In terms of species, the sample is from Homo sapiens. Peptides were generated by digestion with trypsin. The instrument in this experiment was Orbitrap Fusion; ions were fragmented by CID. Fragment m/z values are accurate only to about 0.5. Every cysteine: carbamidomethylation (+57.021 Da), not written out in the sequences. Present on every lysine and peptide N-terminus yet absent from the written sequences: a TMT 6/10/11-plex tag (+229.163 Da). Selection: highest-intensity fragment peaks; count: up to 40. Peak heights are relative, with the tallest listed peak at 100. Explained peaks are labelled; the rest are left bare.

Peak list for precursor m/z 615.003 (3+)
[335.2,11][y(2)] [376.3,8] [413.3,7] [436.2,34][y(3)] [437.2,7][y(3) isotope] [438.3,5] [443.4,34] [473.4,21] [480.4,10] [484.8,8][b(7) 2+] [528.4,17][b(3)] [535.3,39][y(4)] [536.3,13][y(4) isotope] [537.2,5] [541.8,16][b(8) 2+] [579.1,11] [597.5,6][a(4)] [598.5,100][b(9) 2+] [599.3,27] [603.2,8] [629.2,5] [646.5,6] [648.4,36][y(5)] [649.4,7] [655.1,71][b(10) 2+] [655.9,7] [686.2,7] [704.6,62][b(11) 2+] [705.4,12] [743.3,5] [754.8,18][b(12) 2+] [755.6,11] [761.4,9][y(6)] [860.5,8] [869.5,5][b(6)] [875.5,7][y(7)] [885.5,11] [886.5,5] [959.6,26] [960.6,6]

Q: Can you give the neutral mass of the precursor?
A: It is 1841.987 Da, since (m/z − 1.00728) × 3 gives that value.

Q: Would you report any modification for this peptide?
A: No modification to report.

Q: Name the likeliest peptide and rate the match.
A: GLQPEDVNLLVTCR
Reliability: 0.99
Not ruled out: -

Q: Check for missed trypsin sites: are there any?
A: None were missed.

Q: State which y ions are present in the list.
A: y2, y3, y4, y5, y6 and y7.

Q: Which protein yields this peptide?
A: Sodium/myo-inositol cotransporter (SLC5A3, P53794), residues 597 to 610.